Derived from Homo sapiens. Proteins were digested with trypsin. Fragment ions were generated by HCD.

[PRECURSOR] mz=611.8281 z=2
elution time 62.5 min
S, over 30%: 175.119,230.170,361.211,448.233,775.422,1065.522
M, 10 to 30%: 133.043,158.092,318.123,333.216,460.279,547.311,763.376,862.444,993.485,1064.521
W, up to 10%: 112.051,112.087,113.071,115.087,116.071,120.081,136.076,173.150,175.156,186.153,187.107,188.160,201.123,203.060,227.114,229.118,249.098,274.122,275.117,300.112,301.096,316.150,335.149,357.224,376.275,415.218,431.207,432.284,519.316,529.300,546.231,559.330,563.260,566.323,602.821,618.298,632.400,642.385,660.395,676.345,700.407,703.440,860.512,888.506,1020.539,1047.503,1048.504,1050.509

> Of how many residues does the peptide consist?
8 residues long.

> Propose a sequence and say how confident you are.
(+229.16)-MVSLDIC(+57.02)R
Assignment confidence: very high, 99%
Other candidates: n/a

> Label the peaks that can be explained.
- 175.119: y1+
- 335.149: y2+
- 448.233: y3+
- 563.260: y4+
- 676.345: y5+
- 763.376: y6+
- 862.444: y7+
- 361.211: b1+
- 460.279: b2+
- 547.311: b3+
- 660.395: b4+
- 775.422: b5+
- 888.506: b6+
- 158.092: y1-NH3+
- 318.123: y2-NH3+
- 431.207: y3-NH3+
- 546.231: y4-NH3+
- 529.300: b3-H2O+
- 642.385: b4-H2O+
- 333.216: a1+
- 432.284: a2+
- 519.316: a3+
- 632.400: a4+
- 860.512: a6+
- 602.821: precursor-H2O++
- 187.107: VS internal
- 201.123: SL internal
- 229.118: LD internal
- 274.122: IC(+57.02) internal
- 316.150: SLD internal
- 415.218: VSLD internal
- 112.087: imm(R-NH3)
- 133.043: imm(C(cam))
- 230.170: cleaved tag

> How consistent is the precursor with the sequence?
We calculate m/z 611.8279, so the error is +0.3 ppm.

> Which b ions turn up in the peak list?
b1, b2, b3, b4, b5 and b6.

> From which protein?
Probable ATP-dependent RNA helicase DDX41 (DDX41, Q9UJV9), residues 332 to 339.